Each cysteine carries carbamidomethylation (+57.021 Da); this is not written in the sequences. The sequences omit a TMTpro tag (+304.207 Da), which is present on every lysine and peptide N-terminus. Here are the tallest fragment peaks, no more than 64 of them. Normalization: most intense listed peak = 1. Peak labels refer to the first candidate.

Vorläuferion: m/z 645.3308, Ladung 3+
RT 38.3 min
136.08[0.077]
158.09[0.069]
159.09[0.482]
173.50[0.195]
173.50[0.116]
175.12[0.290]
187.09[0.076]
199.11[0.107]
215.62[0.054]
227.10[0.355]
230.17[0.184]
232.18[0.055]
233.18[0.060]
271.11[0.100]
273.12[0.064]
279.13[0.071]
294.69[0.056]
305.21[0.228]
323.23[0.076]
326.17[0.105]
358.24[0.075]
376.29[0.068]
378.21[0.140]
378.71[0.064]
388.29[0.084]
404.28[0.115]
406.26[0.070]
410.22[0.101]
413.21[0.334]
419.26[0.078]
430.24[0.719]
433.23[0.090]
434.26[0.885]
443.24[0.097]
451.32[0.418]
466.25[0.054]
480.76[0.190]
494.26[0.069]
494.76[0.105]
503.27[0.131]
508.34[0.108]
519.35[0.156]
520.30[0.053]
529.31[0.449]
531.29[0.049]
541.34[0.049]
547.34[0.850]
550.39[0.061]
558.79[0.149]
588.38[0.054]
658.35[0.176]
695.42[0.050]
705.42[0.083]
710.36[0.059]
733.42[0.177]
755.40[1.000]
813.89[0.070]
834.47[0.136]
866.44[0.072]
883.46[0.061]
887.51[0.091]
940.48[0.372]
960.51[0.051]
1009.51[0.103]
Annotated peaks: y1 +R 175.12, y4 +PGT 430.24, y4²⁺ 215.62, y5 +V 529.31, y6 +E 658.35, y7 +P 755.40, y7²⁺ 378.21, y8 +Q 883.46, y9 +G 940.48, b1 +E 434.26, b2 +I 547.34, b3 +W 733.42, y1-NH3 158.09, y4-NH3 413.21, y8-NH3 866.44, y8-H2O²⁺ 433.23, a1 406.26, a2 519.35, a3 705.42, PE-CO internal 199.11, PE internal 227.10, PEV internal 326.17, imm. W 159.09, tag ion 305.21
Proposed sequence: EIWM[Oxidation]NGQPEVPGTR (confidence 0.99)
PTMs: oxidation on M4 | Formula: C78[13C]7H133N21[15N]2O26S | Calculated monoisotopic mass: 1932.9688 Da | Share of listed intensity explained: 65% | Backbone bonds with an ion: 10 of 13 | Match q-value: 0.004 | From protein: Eva-1 homolog A, regulator of programmed cell death (Eva1a, A0A8I6GHW1) | Stretches of unproven order: M4-N5, P11-T13

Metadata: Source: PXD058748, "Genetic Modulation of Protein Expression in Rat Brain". Source organism: Rattus norvegicus. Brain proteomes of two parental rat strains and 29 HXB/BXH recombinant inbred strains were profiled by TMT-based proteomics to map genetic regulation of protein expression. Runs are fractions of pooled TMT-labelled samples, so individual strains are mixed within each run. The peptides come from proteins digested with trypsin. Fragment spectra were generated by HCD and measured on Orbitrap Fusion.